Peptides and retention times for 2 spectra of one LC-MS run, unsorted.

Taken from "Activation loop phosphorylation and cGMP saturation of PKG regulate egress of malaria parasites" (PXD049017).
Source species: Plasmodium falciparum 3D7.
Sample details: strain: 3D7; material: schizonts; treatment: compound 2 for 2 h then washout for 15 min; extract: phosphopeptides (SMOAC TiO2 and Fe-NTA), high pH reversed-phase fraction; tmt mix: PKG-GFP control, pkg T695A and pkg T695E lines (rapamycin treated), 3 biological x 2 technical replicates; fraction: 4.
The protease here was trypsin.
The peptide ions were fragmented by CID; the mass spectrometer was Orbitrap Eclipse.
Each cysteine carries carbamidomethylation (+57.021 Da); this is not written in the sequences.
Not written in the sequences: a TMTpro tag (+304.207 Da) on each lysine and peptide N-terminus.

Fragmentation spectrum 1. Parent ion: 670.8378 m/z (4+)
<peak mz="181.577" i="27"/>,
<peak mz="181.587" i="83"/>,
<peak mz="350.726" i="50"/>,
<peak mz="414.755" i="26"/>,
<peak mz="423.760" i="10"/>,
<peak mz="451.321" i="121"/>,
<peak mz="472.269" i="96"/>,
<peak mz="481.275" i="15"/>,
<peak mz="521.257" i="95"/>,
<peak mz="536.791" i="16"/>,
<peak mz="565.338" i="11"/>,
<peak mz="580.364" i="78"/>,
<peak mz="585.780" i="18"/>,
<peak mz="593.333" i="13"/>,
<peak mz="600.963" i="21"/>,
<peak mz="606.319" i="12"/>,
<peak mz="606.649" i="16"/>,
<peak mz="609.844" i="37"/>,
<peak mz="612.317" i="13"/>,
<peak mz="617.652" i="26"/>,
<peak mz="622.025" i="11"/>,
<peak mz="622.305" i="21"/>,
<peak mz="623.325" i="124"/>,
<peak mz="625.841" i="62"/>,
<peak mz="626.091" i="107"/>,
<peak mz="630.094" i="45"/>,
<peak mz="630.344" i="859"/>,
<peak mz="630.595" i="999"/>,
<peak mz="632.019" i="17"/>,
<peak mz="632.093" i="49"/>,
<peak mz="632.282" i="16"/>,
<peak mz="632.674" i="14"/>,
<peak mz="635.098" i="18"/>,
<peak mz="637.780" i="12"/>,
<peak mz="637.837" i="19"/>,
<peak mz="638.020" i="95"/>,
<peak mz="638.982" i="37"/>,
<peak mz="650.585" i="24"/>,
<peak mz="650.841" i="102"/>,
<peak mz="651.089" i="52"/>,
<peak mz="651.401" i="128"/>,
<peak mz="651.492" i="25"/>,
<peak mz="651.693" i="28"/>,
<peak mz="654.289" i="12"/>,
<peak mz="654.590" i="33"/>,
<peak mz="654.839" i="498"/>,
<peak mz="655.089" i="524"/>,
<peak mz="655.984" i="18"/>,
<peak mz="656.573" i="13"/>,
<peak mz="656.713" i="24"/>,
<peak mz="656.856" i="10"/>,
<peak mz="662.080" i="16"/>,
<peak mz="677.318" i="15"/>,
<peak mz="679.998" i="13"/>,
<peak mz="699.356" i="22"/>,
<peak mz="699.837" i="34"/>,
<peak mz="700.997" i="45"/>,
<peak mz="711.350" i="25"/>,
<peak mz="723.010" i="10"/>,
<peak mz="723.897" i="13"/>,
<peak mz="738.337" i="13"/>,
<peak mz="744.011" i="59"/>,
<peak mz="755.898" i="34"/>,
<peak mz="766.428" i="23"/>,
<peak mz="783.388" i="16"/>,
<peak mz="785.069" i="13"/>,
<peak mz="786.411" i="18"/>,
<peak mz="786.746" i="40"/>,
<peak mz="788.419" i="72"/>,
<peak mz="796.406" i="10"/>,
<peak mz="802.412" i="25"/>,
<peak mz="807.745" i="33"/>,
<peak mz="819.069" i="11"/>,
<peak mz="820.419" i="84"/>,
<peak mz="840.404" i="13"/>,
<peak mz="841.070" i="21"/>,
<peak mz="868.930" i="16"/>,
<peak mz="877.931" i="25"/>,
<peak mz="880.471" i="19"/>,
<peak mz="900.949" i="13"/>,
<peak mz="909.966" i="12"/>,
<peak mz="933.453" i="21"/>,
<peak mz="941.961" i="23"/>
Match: GRLS[Phospho]QDEIDRM[Oxidation]VNDAEK
Certainty: 0.99
Alternative assignments: none found
Fragment matches:
m/z 451.321: y1
m/z 580.364: y2
m/z 651.401: y3
m/z 766.428: y4
m/z 880.471: y5
m/z 699.356: y9(2+)
m/z 755.898: y10(2+)
m/z 820.419: y11(2+)
m/z 877.931: y12(2+)
m/z 941.961: y13(2+)
m/z 521.257: b6(2+)
m/z 585.780: b7(2+)
m/z 699.837: b9(2+)
m/z 600.963: b12(3+)
m/z 677.318: b14(3+)
m/z 700.997: b15(3+)
m/z 744.011: b16(3+)
m/z 723.897: y10-CH4SO(2+)
m/z 788.419: y11-CH4SO(2+)
m/z 868.930: y12-H2O(2+)
m/z 909.966: y13-CH4SO(2+)
m/z 933.453: y13-NH3(2+)
m/z 350.726: b4-H3PO4(2+)
m/z 414.755: b5-H3PO4(2+)
m/z 472.269: b6-H3PO4(2+)
m/z 536.791: b7-H3PO4(2+)
m/z 593.333: b8-H3PO4(2+)
m/z 650.841: b9-H3PO4(2+)
m/z 802.412: b11-H3PO4(2+)
m/z 654.839: precursor-CH4SO(4+)
m/z 655.089: precursor-CH4SO(4+) M+1
tR = 59.0 min

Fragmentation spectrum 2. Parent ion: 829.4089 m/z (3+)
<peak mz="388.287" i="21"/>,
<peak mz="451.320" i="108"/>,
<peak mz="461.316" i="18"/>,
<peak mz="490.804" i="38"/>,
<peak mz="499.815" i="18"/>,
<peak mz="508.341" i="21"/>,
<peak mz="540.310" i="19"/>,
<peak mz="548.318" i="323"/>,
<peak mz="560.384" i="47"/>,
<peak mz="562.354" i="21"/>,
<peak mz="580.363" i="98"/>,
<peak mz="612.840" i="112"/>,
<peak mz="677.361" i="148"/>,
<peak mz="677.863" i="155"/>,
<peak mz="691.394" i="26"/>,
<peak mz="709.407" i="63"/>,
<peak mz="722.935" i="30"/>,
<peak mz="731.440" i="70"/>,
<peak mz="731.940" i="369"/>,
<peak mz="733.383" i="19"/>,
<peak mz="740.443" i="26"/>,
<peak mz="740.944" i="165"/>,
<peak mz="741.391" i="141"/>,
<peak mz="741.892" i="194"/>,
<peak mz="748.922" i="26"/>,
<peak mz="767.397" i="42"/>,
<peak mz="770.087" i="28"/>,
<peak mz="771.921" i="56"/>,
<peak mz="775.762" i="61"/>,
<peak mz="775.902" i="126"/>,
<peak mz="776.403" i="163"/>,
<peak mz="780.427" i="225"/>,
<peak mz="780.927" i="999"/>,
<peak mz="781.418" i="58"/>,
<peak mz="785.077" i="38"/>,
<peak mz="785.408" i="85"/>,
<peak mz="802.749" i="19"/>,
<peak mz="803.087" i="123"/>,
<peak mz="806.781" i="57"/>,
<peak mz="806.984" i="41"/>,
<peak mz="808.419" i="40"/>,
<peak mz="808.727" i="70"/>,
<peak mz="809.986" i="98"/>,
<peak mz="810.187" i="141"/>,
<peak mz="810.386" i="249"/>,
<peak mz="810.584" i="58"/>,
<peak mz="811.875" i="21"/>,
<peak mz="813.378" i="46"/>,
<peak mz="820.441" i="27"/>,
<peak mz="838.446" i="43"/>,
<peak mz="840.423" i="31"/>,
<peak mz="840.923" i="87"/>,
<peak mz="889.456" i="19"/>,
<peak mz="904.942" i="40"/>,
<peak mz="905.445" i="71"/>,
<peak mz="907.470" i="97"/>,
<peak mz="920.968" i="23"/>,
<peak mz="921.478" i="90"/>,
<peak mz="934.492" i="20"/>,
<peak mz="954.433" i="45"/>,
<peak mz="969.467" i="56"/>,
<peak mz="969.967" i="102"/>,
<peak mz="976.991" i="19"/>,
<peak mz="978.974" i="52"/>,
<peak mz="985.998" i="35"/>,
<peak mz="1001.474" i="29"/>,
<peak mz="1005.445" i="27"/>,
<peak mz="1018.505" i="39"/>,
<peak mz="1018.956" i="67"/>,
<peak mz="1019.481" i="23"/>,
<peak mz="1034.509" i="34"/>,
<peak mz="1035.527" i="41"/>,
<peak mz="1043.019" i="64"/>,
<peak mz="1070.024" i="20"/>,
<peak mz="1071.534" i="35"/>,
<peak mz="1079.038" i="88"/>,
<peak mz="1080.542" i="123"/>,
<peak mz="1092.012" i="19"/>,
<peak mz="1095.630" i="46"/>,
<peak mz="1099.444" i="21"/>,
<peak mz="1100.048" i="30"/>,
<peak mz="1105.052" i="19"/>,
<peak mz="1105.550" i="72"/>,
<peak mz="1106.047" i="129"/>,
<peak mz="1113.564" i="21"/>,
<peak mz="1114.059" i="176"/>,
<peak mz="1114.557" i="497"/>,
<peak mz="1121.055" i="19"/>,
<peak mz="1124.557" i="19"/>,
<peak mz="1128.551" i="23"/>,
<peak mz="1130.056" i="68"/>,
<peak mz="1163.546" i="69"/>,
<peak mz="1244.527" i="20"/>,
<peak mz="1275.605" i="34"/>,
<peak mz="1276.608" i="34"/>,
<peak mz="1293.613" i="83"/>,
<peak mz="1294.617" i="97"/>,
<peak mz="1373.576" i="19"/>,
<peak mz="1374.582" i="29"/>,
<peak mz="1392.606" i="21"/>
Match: NEKDEEQS[Phospho]EEEK
Certainty: 0.99
Alternative assignments: none found
Fragment matches:
m/z 451.320: y1
m/z 580.363: y2
m/z 709.407: y3
m/z 838.446: y4
m/z 1005.445: y5
m/z 969.967: y10(2+)
m/z 490.804: b3(2+)
m/z 1095.630: b4
m/z 548.318: b4(2+)
m/z 612.840: b5(2+)
m/z 677.361: b6(2+)
m/z 741.391: b7(2+)
m/z 562.354: y2-H2O
m/z 691.394: y3-H2O
m/z 820.441: y4-H2O
m/z 907.470: y5-H3PO4
m/z 1035.527: y6-H3PO4
m/z 1244.527: y7-H2O
m/z 1293.613: y8-H3PO4
m/z 1373.576: y8-H2O
m/z 920.968: y10-H3PO4(2+)
m/z 775.902: b8-H3PO4(2+)
m/z 840.423: b9-H3PO4(2+)
m/z 904.942: b10-H3PO4(2+)
m/z 969.467: b11-H3PO4(2+)
m/z 677.863: b6(2+) M+1
m/z 741.892: b7(2+) M+1
m/z 776.403: b8-H3PO4(2+) M+1
m/z 905.445: b10-H3PO4(2+) M+1
m/z 1294.617: y8-H3PO4 M+1
m/z 1374.582: y8-H2O M+1
tR = 38.7 min